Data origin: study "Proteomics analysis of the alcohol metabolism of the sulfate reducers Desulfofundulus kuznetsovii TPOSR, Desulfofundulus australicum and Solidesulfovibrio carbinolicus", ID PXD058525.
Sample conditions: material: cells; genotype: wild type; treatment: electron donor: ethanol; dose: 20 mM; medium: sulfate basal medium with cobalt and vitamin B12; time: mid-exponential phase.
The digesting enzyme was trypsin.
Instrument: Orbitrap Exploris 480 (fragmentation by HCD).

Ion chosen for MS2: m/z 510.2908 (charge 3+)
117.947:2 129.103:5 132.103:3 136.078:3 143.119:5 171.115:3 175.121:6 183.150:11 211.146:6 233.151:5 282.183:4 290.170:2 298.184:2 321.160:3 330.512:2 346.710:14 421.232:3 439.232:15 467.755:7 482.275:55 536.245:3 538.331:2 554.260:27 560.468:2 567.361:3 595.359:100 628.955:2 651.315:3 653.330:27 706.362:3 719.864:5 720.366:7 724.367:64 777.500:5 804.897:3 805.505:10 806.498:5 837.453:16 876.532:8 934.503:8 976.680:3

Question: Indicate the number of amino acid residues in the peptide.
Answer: A total of 13 residues.

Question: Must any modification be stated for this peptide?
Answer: The answer is no.

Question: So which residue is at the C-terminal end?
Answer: The residue is arginine (R).

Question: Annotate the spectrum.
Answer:
ion	m/z
y(1)+ +R	175.121
y(3)+ +TY	439.232
y(4)+ +D	554.260
y(5)+ +V	653.330
y(6)+ +A	724.367
y(7)+ +I	837.453
y(8)+ +P	934.503
y(8)++	467.755
b(4)+	482.275
b(5)+ +L	595.359
b(5)++	298.184
b(6)++ +P	346.710
b(8)+ +IA	876.532
y(2)-NH3+	321.160
y(4)-H2O+	536.245
y(6)-H2O+	706.362
a(5)+	567.361
int(AV-CO)	143.119
int(AV)	171.115
int(LP-CO)	183.150
int(LP)	211.146
int(PIA)	282.183
imm. Y	136.078

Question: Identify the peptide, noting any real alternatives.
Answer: RLPDLPIAVDTYR
How sure: 0.99